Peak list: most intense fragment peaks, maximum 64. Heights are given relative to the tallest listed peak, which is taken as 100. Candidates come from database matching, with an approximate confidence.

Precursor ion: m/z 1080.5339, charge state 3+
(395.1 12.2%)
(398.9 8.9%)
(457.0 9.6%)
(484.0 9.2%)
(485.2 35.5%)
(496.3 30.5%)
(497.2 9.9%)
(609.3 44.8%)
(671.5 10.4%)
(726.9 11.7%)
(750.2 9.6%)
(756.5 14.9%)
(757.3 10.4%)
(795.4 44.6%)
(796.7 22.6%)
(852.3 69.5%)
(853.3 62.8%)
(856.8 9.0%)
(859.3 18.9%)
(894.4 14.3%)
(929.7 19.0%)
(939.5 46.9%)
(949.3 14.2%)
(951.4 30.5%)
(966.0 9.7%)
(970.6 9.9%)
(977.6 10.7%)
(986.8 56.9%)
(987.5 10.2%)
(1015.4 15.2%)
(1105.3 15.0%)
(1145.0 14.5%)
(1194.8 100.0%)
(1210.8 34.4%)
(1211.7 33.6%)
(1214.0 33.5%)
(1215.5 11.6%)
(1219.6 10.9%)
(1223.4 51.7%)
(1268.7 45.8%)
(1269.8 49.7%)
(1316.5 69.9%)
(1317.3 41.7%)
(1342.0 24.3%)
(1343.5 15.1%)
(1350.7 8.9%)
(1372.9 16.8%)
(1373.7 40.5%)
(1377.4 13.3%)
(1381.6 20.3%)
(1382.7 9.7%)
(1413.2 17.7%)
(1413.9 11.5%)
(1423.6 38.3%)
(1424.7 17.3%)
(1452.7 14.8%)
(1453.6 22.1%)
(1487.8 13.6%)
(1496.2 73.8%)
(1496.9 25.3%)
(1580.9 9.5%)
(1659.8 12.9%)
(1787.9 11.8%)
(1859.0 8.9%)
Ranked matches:
#1 [+229.1629]-SPAPGGGSVSALMASC[+57.0215]GAALGEMVGWLTYGR: 99%
Bond coverage: 16 of 30
Protein match: Formimidoyltransferase-cyclodeaminase (PAPYR_10839, A0ABQ8U6W1)
Taxon: Paratrimastix pyriformis
Order not fixed by the main ion series: S1-P2, P4-V9, S10-L12, A14-C16, G21-M23, Y29-R31
Peak labels:
1194.8	b24²⁺
1316.5	b26²⁺
852.3	y7
986.8	b20²⁺
1223.4	b25²⁺
939.5	b9
1268.7	y11
609.3	y5
795.4	y6
1423.6	b28²⁺
485.2	b3
1210.8	b12
496.3	y4
951.4	y8
1381.6	y12
859.3	b17²⁺
1372.9	b27²⁺
1015.4	y19²⁺ or b21²⁺
1452.7	y13
1145.0	b23²⁺
894.4	b18²⁺
1659.8	b16
395.1	y3
1787.9	b18
726.9	y13²⁺
1413.9	y29²⁺
977.6	b20-H2O²⁺
671.5	b13²⁺
497.2	y4 iso1
1382.7	y12 iso1
1580.9	y15
1859.0	b19

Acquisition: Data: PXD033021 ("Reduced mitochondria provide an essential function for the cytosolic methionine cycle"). Origin (species): Paratrimastix pyriformis. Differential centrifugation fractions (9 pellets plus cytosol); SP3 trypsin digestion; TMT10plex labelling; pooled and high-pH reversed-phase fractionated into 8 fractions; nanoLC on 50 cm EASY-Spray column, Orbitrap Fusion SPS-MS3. For digestion, trypsin was used. MS instrument: Orbitrap Fusion | fragmentation: CID. Fragment m/z values are accurate only to about 0.5.